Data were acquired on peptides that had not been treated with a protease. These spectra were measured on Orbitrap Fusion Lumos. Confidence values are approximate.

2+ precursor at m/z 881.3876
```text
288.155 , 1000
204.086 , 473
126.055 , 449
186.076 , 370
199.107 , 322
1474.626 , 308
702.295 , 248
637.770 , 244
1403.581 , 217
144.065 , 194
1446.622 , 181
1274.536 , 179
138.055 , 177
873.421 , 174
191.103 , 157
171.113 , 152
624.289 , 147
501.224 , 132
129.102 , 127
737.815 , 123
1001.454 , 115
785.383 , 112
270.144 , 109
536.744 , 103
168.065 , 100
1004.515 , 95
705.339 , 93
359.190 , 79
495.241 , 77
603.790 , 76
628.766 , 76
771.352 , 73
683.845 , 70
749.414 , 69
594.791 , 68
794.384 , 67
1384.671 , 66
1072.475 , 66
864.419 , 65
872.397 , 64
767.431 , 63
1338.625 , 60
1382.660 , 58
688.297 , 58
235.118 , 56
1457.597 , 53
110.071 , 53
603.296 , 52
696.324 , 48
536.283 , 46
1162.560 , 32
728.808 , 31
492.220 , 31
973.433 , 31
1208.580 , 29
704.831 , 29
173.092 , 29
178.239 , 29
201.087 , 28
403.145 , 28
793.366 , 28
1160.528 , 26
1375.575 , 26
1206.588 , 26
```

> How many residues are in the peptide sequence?
Its length is 16 residues.

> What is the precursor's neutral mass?
By the relation M = (m/z − 1.00728) × 2, M is 1760.761 Da.

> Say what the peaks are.
Imm-H (110.071); int. PT-CO (171.113); y2-H2O (173.092); y2 (191.103); int. PT (199.107); int. EA (201.087); y3-H2O (270.144); y3 (288.155); y4 (359.190); int. EASD (403.145); b8-H2O 2+ (492.220); b4 (495.241); b8 2+ (501.224); b9 2+ (536.744); b5 (624.289); b11-H2O 2+ (628.766); b11 2+ (637.770); b12 2+ (702.295); b13-H2O 2+ (728.808); b13 2+ (737.815); b6 (771.352); b7 (872.397); b8 (1001.454); b9 (1072.475); b11 (1274.536); b12 (1403.581); a13 (1446.622); b13-NH3 (1457.597); b13 (1474.626)

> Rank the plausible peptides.
RNSHEFTEASDEAPTA (confidence 99%)